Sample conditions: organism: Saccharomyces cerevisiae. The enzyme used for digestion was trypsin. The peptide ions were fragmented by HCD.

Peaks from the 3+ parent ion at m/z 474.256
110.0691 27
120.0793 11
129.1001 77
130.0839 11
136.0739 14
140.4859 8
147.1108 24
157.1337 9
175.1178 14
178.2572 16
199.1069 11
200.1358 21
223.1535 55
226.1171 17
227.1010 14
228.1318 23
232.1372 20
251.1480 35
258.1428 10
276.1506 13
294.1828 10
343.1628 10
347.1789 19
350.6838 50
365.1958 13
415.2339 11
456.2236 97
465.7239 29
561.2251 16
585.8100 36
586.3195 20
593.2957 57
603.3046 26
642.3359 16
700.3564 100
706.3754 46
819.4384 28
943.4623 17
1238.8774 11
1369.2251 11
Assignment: HINIDKPELEGR
Confidence: confident
Could also be: none close
Formula: C61H101N19O20
Explained intensity: 56%
Cleavages seen: 9 of 11
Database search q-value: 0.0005
Fragment matches:
ion	m/z
y1	175.1178
y2	232.1372
y5	603.3046
y6	700.3564
y6++	350.6838
y8	943.4623
y10++	585.8100
y11++	642.3359
b2	251.1480
b3	365.1958
b5	593.2957
y3-H2O	343.1628
b3-H2O	347.1789
b10-H2O++	586.3195
a2	223.1535
internal PE-CO	199.1069
internal IN-CO	200.1358
internal PE	227.1010
internal IN	228.1318
immonium H	110.0691